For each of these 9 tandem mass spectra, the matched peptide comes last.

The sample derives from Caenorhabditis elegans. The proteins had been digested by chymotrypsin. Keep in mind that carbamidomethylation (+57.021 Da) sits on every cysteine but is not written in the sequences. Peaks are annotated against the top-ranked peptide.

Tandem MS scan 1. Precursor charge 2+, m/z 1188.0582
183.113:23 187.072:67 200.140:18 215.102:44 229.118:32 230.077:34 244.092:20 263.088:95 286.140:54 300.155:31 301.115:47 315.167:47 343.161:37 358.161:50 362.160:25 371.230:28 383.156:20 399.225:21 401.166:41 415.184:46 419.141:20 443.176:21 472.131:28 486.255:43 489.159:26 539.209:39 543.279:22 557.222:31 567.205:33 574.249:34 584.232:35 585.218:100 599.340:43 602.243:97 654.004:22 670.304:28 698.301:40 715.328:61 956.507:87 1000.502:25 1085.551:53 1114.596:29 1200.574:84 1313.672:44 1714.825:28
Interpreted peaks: 263.09 (y2 +DE); 362.16 (y3 +V); 489.16 (b5); 602.24 (b6 +L); 715.33 (b7 +I); 956.51 (b9 +KI); 1085.55 (b10 +E); 1200.57 (b11 +D); 1313.67 (b12 +I); 1714.83 (b16); 472.13 (b5-NH3); 584.23 (b6-H2O); 585.22 (b6-NH3); 698.30 (b7-NH3); 574.25 (a6); 187.07 (internal GE); 215.10 (internal VD); 229.12 (internal DI); 230.08 (internal ND); 286.14 (internal DLG); 300.16 (internal LGE); 301.12 (internal AND); 315.17 (internal SNL); 343.16 (internal NDL); 358.16 (internal IED); 371.23 (internal KIE); 399.23 (internal LGEV); 401.17 (internal GEVD); 415.18 (internal DLGE); 486.26 (internal KIED)
Peptide: GDDSNLIKIEDITANDLGEVDE
Probability correct: 0.90
Molecular formula: C98H159N25O43
Precursor error: -0.2 ppm
Observed mass: 2374.102 Da
Termini: one end was not made by the enzyme

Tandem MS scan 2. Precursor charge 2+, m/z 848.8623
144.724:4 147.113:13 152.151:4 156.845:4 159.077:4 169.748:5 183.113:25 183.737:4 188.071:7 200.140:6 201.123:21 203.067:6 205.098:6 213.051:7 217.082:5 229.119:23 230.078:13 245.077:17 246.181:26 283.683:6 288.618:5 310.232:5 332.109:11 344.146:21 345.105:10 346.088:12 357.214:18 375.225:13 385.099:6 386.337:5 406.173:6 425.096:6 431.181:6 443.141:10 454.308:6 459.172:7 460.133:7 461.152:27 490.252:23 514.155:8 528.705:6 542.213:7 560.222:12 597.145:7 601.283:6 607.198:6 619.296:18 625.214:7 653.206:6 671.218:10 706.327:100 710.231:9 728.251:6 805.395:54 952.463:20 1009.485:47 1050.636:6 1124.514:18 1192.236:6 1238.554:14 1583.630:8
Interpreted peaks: 147.11 (y1 +K); 246.18 (y2 +V); 375.23 (y3 +E); 490.25 (y4 +D); 619.30 (y5 +E); 706.33 (y6 +S); 805.40 (y7 +V); 952.46 (y8 +F); 1009.49 (y9 +G); 1124.51 (y10 +D); 1238.55 (y11 +N); 1583.63 (y14 +DDD); 229.12 (b2 +LD); 344.15 (b3 +D); 459.17 (b4 +D); 357.21 (y3-H2O); 601.28 (y5-H2O); 671.22 (b6-NH3); 201.12 (a2); 431.18 (a4); 205.10 (internal GF); 217.08 (internal SE); 230.08 (internal DN); 245.08 (internal ED); 332.11 (internal SED); 345.11 (internal DDN); 346.09 (internal DDD); 460.13 (internal DDDN); 461.15 (internal SEDE)
Peptide: LDDDNDGFVSEDEVK
Probability correct: 0.99
Molecular formula: C70H105N17O32
Precursor error: -0.7 ppm
Observed mass: 1695.710 Da
Termini: one end was not made by the enzyme

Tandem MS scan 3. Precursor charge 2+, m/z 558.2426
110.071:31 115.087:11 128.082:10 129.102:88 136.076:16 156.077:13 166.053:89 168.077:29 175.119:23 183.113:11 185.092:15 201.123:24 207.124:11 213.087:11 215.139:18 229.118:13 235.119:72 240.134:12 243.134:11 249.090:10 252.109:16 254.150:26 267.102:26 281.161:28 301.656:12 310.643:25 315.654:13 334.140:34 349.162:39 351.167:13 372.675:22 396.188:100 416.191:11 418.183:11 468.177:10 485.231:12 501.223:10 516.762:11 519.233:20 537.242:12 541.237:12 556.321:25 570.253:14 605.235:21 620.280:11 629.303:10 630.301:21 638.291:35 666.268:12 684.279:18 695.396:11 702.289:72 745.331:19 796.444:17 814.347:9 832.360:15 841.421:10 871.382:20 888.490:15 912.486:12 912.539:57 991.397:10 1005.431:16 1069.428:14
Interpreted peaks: 166.05 (y1 +M(+15.99)); 267.10 (y2 +T); 468.18 (y4 +NS); 605.24 (y5 +H); 702.29 (y6 +P); 249.09 (y2-H2O); 541.24 (y5-CH4SO); 638.29 (y6-CH4SO); 684.28 (y6-H2O); 168.08 (b2-H2O); 281.16 (b3-H2O); 396.19 (b4-H2O); 630.30 (b6-H2O); 315.65 (b6-H2O++); 745.33 (b7-NH3); 372.68 (b7-H2O++); 832.36 (b8-NH3); 416.19 (b8-H2O++); 349.16 (internal PHN); 537.24 (internal PHNST); 110.07 (imm. H)
Peptide: QGLDPHNSTM(+15.99)
Probability correct: 0.99
Molecular formula: C44H70N14O18S
Precursor error: -0.6 ppm
Observed mass: 1114.471 Da
Termini: one end was not made by the enzyme

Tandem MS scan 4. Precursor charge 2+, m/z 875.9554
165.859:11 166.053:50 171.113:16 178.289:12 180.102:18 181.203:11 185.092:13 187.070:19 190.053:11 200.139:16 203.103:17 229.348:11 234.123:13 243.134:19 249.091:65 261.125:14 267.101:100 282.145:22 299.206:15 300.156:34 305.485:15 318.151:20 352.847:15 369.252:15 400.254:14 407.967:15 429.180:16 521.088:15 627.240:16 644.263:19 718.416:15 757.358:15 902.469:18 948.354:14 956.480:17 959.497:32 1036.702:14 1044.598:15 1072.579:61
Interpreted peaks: 267.10 (y2 +M(+15.99)T); 200.14 (b2 +AK); 299.21 (b3 +V); 902.47 (b8); 959.50 (b9 +G); 1072.58 (b10 +I); 203.10 (y2-CH4SO); 249.09 (y2-H2O); 282.15 (internal IEG-H2O); 300.16 (internal IEG); 318.15 (internal GLM(+15.99))
Peptide: AKVINDNFGIIEGLM(+15.99)T
Probability correct: 0.90
Molecular formula: C77H127N19O25S
Precursor error: -0.5 ppm
Observed mass: 1749.896 Da
Termini: one end was not made by the enzyme

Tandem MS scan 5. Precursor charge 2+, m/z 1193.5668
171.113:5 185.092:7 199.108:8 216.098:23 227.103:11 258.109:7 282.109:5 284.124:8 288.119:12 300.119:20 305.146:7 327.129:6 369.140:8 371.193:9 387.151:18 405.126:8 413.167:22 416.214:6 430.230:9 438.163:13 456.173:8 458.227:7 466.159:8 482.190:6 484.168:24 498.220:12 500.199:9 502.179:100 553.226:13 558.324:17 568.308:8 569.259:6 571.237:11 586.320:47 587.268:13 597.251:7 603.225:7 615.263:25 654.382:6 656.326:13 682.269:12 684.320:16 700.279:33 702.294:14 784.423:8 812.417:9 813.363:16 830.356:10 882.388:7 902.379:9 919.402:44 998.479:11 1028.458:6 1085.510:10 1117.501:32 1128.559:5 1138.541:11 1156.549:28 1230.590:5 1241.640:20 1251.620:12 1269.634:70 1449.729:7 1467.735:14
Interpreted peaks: 305.15 (y3 +SQA); 919.40 (y9); 1117.50 (y11 +PT); 1230.59 (y12 +L); 416.21 (b4); 586.32 (b6 +GL); 812.42 (b8 +PE); 998.48 (b10 +GE); 1085.51 (b11 +S); 1156.55 (b12 +A); 1269.63 (b13 +L); 1467.74 (b15 +PT); 288.12 (y3-NH3); 902.38 (y9-NH3); 199.11 (b2-NH3); 568.31 (b6-H2O); 1138.54 (b12-H2O); 1251.62 (b13-H2O); 1449.73 (b15-H2O); 558.32 (a6); 784.42 (a8); 1128.56 (a12); 1241.64 (a13); 258.11 (internal AEG); 282.11 (internal PSD-H2O); 284.12 (internal PEG); 300.12 (internal PSD); 371.19 (internal AEGL); 387.15 (internal PSDS); 405.13 (internal SDSD); 413.17 (internal PEGE); 498.22 (internal PTPSD); 500.20 (internal PEGES); 502.18 (internal PSDSD); 571.24 (internal PEGESA); 615.26 (internal PSDSDI)
Peptide: KSAEGLPEGESALPTPSDSDISQA
Probability correct: 0.90
Molecular formula: C99H160N26O42
Precursor error: +0.3 ppm
Observed mass: 2385.119 Da
Termini: one end was not made by the enzyme

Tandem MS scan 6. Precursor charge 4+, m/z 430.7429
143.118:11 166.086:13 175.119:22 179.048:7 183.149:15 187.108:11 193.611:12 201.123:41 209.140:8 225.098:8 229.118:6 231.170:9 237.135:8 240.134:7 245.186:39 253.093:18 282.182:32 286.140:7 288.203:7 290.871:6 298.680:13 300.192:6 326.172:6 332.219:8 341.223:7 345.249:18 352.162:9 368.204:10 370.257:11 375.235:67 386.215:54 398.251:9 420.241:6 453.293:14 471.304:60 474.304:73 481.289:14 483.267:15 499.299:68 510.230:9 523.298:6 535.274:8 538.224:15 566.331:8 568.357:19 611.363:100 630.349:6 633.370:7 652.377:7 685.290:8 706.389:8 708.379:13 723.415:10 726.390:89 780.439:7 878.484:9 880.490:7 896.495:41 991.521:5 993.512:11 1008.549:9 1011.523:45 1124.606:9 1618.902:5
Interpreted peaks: 175.12 (y1 +R); 288.20 (y2 +I); 375.24 (y3 +S); 474.30 (y4 +V); 611.36 (y5 +H); 726.39 (y6 +D); 420.24 (y7++ +I); 896.50 (y8 +G); 1011.52 (y9 +D); 1124.61 (y10 +L); 1618.90 (y14); 386.22 (b3 +TQR); 193.61 (b3++); 499.30 (b4 +L); 298.68 (b5++ +P); 708.38 (y6-H2O); 878.48 (y8-H2O); 993.51 (y9-H2O); 368.20 (b3-H2O); 481.29 (b4-H2O); 471.30 (a4); 187.11 (internal VS); 201.12 (internal SI); 209.14 (internal HV-CO); 225.10 (internal DH-CO); 229.12 (internal LD); 237.14 (internal HV); 253.09 (internal DH); 282.18 (internal VSI-H2O); 286.14 (internal LDG); 300.19 (internal VSI); 326.17 (internal PLD); 352.16 (internal DHV); 398.25 (internal QRL)
Peptide: TQRLPLDGIDHVSIR
Probability correct: 0.99
Molecular formula: C74H126N24O23
Precursor error: -0.2 ppm
Observed mass: 1718.942 Da
Termini: one end was not made by the enzyme

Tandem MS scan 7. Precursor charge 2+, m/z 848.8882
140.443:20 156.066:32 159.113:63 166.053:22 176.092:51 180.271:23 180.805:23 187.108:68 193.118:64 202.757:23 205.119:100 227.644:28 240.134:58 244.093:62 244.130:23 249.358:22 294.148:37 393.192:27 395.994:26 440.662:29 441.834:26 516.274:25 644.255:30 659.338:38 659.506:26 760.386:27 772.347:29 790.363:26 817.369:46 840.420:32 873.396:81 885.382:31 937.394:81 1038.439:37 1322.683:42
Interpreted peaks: 166.05 (y1 +M(+15.99)); 294.15 (y2 +K); 937.39 (y8); 1038.44 (y9 +T); 187.11 (b2 +SV); 659.34 (b6); 760.39 (b7 +T); 873.40 (y8-CH4SO); 159.11 (a2); 644.26 (internal PSNSEE)
Peptide: SVQDKTTPSNSEEKM(+15.99)
Probability correct: 0.90
Molecular formula: C67H113N19O30S
Precursor error: -0.2 ppm
Observed mass: 1695.762 Da
Termini: one end was not made by the enzyme

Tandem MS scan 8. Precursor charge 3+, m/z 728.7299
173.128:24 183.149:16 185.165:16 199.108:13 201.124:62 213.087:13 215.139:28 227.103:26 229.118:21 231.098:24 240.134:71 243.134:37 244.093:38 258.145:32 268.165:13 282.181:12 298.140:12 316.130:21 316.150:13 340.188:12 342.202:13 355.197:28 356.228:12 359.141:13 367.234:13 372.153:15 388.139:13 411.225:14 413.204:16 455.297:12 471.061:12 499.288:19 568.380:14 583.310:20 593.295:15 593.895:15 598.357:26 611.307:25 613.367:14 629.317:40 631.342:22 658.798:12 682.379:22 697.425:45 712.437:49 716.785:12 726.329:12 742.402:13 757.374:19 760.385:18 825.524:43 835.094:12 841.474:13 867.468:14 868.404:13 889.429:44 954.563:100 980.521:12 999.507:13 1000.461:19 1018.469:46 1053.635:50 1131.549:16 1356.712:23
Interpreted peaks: 631.34 (y5); 760.39 (y6 +E); 889.43 (y7 +E); 1018.47 (y8 +E); 1131.55 (y9 +I); 258.15 (b3 +ASV); 613.37 (b7); 712.44 (b8 +V); 825.52 (b9 +L); 954.56 (b10 +E); 1053.64 (b11 +V); 841.47 (b16++); 244.09 (y2-H2O); 372.15 (y3-H2O); 1000.46 (y8-H2O); 240.13 (b3-H2O); 342.20 (internal VLE); 356.23 (internal VGKA); 388.14 (internal EEE); 499.29 (internal EKLQ)
Peptide: ASVVGKAVLEVIEEEKLQEN
Probability correct: 0.99
Molecular formula: C95H162N24O34
Precursor error: -0.3 ppm
Observed mass: 2183.168 Da
Termini: one end was not made by the enzyme

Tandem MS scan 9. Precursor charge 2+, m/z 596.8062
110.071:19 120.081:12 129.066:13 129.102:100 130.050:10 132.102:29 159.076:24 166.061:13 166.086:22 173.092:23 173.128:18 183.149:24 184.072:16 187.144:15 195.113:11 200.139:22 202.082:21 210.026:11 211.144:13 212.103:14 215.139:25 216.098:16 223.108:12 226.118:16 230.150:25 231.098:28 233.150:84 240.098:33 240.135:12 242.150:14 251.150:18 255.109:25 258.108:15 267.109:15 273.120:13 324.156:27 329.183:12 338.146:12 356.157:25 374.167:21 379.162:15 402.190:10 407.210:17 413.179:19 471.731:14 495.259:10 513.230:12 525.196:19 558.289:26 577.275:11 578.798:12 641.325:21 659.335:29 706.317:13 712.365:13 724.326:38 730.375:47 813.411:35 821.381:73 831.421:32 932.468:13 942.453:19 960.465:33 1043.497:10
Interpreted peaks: 132.10 (y1 +L); 233.15 (y2 +T); 200.14 (b2 +KA); 329.18 (b3 +E); 558.29 (b6 +GTA); 659.34 (b7 +T); 730.38 (b8 +A); 831.42 (b9 +T); 960.47 (b10 +E); 215.14 (y2-H2O); 641.33 (b7-H2O); 712.37 (b8-H2O); 813.41 (b9-H2O); 407.21 (b9-H2O++); 942.45 (b10-H2O); 471.73 (b10-H2O++); 1043.50 (b11-H2O); 932.47 (a10); 240.10 (internal AEG-H2O); 258.11 (internal AEG)
Peptide: KAEGTATATETL
Probability correct: 0.99
Molecular formula: C49H85N13O21
Precursor error: -0.4 ppm
Observed mass: 1191.598 Da
Termini: one end was not made by the enzyme